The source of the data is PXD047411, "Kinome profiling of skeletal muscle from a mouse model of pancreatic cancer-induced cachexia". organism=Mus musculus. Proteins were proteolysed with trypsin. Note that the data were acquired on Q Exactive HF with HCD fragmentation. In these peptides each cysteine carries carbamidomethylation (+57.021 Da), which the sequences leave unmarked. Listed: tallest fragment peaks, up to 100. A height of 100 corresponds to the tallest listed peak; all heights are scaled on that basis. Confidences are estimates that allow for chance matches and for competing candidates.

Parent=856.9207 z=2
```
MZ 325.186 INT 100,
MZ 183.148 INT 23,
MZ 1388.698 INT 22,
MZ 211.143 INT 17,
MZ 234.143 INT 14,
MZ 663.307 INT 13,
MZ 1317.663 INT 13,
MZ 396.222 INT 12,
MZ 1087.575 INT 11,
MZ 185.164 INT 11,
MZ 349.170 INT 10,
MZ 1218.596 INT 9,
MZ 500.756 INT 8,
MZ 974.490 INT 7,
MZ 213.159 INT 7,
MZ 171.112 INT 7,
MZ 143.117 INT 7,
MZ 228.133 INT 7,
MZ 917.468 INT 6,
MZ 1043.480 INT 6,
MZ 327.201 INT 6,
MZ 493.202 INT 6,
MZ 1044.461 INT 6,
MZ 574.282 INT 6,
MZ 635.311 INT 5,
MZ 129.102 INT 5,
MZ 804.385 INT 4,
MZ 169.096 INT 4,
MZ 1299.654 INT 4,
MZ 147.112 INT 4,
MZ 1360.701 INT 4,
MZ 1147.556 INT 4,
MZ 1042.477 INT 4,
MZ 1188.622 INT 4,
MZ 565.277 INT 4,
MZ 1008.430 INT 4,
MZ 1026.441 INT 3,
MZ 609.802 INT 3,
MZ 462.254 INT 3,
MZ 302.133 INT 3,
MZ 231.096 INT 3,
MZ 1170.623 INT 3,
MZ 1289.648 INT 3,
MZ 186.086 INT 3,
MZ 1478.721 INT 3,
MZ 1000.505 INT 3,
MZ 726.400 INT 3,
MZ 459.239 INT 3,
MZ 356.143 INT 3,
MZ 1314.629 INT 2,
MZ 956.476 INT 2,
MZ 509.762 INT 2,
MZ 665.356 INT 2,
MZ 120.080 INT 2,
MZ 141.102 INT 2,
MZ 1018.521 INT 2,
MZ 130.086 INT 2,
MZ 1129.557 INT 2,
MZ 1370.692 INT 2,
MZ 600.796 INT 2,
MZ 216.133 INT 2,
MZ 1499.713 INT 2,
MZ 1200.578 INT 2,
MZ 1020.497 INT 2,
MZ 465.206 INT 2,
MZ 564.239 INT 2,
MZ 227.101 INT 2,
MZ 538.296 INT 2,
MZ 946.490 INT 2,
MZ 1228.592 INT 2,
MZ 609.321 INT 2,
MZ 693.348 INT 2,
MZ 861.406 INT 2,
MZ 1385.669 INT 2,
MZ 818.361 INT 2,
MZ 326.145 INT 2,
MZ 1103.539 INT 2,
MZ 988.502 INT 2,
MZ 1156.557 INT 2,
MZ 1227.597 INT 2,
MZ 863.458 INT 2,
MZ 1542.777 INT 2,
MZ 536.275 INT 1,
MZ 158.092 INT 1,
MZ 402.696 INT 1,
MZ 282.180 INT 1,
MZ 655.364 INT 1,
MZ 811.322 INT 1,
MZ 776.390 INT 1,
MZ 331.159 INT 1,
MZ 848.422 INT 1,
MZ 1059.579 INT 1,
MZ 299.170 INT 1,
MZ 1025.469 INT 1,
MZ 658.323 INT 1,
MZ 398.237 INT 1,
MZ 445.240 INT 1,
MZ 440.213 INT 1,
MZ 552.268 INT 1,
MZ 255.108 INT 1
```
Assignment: VLNASAIPEGQFIDSK, carrying an aluminium ion in place of three protons (+23.958 Da) at an undetermined site (90%)
Peak annotations:
120.080  F immonium
129.102  y1-H2O
130.086  y1-NH3
147.112  y1
185.164  a2
213.159  b2
216.133  y2-H2O
234.143  y2
327.201  b3
331.159  y3-H2O
349.170  y3
398.237  b4
462.254  y4
538.296  b6-H2O
609.321  y5
776.390  y7-H2O
1026.441  y9-H2O
1044.461  y9